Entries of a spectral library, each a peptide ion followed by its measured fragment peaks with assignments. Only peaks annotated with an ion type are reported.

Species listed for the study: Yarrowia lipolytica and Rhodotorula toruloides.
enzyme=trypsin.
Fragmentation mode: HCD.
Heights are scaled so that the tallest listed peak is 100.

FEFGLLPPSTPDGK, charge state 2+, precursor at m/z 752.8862
<pre>
<120.080, 8> <imm F>
<204.133, 1> <y(2)>
<205.096, 1> <int FG>
<249.123, 6> <a(2)>
<277.117, 12> <b(2)>
<284.196, 1> <int GLL>
<318.181, 7> <int FGL>
<334.139, 1> <int EFG>
<383.192, 2> <int PPST>
<399.703, 2> <y(8)++>
<416.213, 6> <y(4)>
<424.185, 2> <b(3)>
<431.265, 3> <int FGLL>
<447.223, 4> <int EFGL>
<481.208, 3> <b(4)>
<517.262, 2> <y(5)>
<566.297, 6> <a(5)>
<576.280, 1> <b(5)-H2O>
<594.292, 8> <b(5)>
<595.272, 3> <int PPSTPD>
<604.291, 1> <y(6)>
<679.380, 7> <a(6)>
<689.365, 2> <b(6)-H2O>
<701.345, 6> <y(7)>
<707.374, 7> <b(6)>
<780.386, 5> <y(8)-H2O>
<798.397, 100> <y(8)>
<911.481, 19> <y(9)>
<1024.559, 2> <y(10)>
<1081.582, 7> <y(11)>
<1228.651, 7> <y(12)>
</pre>
Est. probability: 99%

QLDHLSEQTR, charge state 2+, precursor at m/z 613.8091
<pre>
<110.070, 3> <imm H>
<158.091, 1> <y(1)-NH3>
<175.118, 5> <y(1)>
<214.154, 6> <a(2)>
<224.138, 3> <b(2)-H2O>
<225.124, 1> <b(2)-NH3>
<242.148, 2> <b(2)>
<253.093, 2> <int DH>
<276.165, 2> <y(2)>
<339.166, 5> <b(3)-H2O>
<357.176, 2> <b(3)>
<366.176, 1> <int LDH>
<404.223, 4> <y(3)>
<435.724, 11> <y(7)++>
<476.226, 3> <b(8)++>
<477.209, 9> <b(4)-NH3>
<484.232, 2> <y(8)-H2O++>
<493.239, 9> <y(8)++>
<494.236, 2> <b(4)>
<533.269, 4> <y(4)>
<549.781, 3> <y(9)++>
<579.324, 2> <a(5)>
<589.307, 2> <b(5)-H2O>
<590.291, 4> <b(5)-NH3>
<604.804, 92> <precursor-H2O++>
<605.297, 100> <precursor-NH3++>
<607.326, 1> <b(5)>
<620.300, 29> <y(5)>
<733.384, 19> <y(6)>
<806.377, 3> <b(7)-NH3>
<870.442, 13> <y(7)>
<934.417, 2> <b(8)-NH3>
<985.469, 16> <y(8)>
<1098.548, 1> <y(9)>
</pre>
Est. probability: 99%